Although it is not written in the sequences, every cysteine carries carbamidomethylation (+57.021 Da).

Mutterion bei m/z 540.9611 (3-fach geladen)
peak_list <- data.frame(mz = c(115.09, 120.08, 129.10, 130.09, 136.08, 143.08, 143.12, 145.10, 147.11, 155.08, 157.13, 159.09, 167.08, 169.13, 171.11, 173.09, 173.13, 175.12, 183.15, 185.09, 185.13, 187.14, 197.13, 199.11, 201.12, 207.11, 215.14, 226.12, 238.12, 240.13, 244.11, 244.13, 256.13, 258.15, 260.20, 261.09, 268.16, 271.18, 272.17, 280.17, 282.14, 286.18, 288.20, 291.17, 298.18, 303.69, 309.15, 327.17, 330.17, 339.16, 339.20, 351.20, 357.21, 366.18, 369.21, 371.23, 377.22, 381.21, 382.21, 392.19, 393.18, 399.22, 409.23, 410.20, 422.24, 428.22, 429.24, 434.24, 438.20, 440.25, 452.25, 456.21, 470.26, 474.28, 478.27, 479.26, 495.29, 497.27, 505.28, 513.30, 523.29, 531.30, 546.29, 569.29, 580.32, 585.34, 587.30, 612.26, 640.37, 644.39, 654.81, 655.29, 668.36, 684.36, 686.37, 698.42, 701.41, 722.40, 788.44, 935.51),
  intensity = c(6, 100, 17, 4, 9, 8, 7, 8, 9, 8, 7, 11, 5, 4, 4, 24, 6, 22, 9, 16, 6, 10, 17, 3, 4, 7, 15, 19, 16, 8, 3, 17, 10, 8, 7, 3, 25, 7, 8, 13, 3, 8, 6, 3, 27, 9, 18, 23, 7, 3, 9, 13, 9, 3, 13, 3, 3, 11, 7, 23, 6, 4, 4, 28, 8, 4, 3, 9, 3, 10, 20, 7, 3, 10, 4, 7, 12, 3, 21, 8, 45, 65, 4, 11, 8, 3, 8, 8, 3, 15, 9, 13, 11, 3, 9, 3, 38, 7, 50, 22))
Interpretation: EKTDLVFSGLGWIR [almost certain]
Modified residues: none | Precursor error: -3.5 ppm | Bonds covered: 10 of 13 | Species: Streptococcus mutans | Measured neutral mass: 1619.861 Da | Order taken from the database: E1-K2, T3-L5
Peaks accounted for: 120.08 (F immonium), 159.09 (W immonium), 175.12 (y1), 240.13 (b2-H2O), 258.15 (b2), 271.18 (y2-NH3), 288.20 (y2), 330.17 (internal TDL), 429.24 (internal TDLV), 456.21 (b4-H2O), 474.28 (y3), 531.30 (y4), 569.29 (b5-H2O), 587.30 (b5), 644.39 (y5), 668.36 (b6-H2O), 686.37 (b6), 701.41 (y6), 788.44 (y7), 935.51 (y8)

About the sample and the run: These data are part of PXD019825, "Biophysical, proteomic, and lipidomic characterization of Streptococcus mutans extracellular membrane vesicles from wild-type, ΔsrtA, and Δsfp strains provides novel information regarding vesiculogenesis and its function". Organism: Streptococcus mutans serotype C. The protein sample was treated with trypsin for digestion. The experiment used Q Exactive HF as its mass spectrometer.